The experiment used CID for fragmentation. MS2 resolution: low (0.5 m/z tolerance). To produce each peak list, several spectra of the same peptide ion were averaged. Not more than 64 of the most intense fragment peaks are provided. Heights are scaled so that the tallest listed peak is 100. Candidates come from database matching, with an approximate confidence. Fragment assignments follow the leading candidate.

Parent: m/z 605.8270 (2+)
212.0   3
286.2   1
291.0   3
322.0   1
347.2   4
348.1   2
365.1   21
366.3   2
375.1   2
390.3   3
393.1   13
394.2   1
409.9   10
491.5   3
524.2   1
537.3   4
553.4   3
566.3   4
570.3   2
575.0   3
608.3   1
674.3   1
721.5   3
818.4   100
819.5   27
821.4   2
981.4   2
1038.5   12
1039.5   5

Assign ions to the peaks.
ion	m/z
y(4)	390.3
y(5) +F	537.3
y(6) +A	608.3
y(7) +L	721.5
y(8) +P	818.4
y(8)²⁺	409.9
y(9)²⁺ +Y	491.5
y(10) +G	1038.5
b(4)	393.1
b(7) +PLA	674.3
b(8) +F	821.4
b(3)-H2O	212.0
b(4)-H2O	375.1
a(4)	365.1
b(4)+i	394.2
y(8)+i	819.5
y(10)+i	1039.5

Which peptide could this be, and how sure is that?
1. ATGYPLAFTAAK, 99%

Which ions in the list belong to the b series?
b4, b7 and b8.

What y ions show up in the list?
y4, y5, y6, y7, y8, y9 and y10.